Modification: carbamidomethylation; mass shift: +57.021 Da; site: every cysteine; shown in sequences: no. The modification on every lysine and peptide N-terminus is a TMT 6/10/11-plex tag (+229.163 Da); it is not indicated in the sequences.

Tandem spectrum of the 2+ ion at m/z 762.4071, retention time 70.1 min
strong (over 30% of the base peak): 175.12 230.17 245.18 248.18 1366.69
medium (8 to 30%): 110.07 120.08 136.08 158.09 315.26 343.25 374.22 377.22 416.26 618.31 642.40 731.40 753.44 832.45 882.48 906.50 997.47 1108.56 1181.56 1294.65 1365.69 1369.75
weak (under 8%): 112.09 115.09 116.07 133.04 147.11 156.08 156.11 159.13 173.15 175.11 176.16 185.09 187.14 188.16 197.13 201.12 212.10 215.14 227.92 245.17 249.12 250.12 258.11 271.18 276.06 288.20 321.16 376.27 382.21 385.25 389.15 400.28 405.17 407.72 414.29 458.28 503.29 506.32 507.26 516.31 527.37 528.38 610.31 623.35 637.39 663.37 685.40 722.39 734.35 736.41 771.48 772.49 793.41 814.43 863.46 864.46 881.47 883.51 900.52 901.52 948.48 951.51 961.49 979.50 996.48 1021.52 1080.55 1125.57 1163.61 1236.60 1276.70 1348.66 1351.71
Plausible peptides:
* LCDLTFEQIR (99%)
PTMs: only the fixed ones
Formula: C64[13C]4H111N16[15N]O20S
Explained intensity: 40%
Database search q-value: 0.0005
Protein: Glycerophosphodiester phosphodiesterase 1 (GDE1, Q9NZC3)
Residues: 126-135
Taxon: Homo sapiens
Observed mass: 1522.800 Da
Order not fixed by the main ion series: F6-E7
Peaks accounted for: 175.12 is y1 | 288.20 is y2 | 416.26 is y3 | 793.41 is y6 | 906.50 is y7 | 1021.52 is y8 | 1181.56 is y9 | 343.25 is b1 | 503.29 is b2 | 618.31 is b3 | 731.40 is b4 | 832.45 is b5 | 1108.56 is b7 | 1236.60 is b8 | 158.09 is y1-NH3 | 271.18 is y2-NH3 | 814.43 is b5-H2O | 961.49 is b6-H2O | 315.26 is a1 | 389.15 is internal CDL | 112.09 is Imm-R-NH3 | 120.08 is Imm-F | 133.04 is Imm-C(cam) | 230.17 is intact tag

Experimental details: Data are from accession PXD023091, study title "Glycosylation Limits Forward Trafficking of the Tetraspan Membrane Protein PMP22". Species: Homo sapiens. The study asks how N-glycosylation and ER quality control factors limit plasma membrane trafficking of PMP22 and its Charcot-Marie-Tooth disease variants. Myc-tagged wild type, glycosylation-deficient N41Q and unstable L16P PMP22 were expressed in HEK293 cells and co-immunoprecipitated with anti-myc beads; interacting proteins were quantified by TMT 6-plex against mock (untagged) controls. Experimental condition: strain: HEK293; material: cell lysate; treatment: anti-myc co-immunoprecipitation (PMP22 bait); extract: anti-myc immunoprecipitate; method: TMT 6-plex, MudPIT LC-MS/MS. Digestion was done with trypsin. Spectra were acquired by HCD fragmentation.